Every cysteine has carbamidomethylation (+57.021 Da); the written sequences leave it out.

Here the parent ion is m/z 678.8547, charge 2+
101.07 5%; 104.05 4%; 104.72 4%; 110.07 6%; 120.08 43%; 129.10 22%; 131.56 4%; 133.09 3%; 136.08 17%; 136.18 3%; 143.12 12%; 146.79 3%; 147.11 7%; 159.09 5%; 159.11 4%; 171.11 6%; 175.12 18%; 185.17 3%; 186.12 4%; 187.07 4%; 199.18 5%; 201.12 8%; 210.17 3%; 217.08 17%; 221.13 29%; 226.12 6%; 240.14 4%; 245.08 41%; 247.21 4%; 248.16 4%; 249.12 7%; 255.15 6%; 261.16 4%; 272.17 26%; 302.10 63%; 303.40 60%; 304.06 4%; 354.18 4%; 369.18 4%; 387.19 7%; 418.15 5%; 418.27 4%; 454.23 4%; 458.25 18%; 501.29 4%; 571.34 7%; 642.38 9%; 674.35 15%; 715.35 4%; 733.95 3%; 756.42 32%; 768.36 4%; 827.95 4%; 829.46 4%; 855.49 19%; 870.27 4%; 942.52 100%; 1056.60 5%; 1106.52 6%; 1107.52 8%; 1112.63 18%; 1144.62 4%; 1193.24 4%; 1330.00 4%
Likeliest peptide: DEGISVNALWPR
Estimated confidence: very high, 99%
Close rivals: -
PTMs: none
Chemical formula: C60H93N17O19
Theoretical neutral mass: 1355.6834 Da
Matched intensity: 55%
Backbone bonds with an ion: 10 of 11
Source protein: Hydroxysteroid dehydrogenase-like protein 2 (Hsdl2, Q9VB10)
Measured neutral mass: 1355.695 Da
Fragment matches: int. GI-CO = 143.12; imm(W) = 159.09; int. GI = 171.11; y1 = 175.12; int. EG = 187.07; int. IS = 201.12; a2 = 217.08; b2 = 245.08; y2-NH3 = 255.15; y2 = 272.17; b3 = 302.10; int. EGIS = 387.19; y3 = 458.25; y4 = 571.34; y5 = 642.38; y6 = 756.42; b8-H2O = 768.36; y7 = 855.49; y8 = 942.52; y10 = 1112.63

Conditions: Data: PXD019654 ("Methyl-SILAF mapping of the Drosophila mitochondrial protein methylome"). Species of origin: Drosophila melanogaster. Enzyme: trypsin. How were the ions fragmented? By HCD.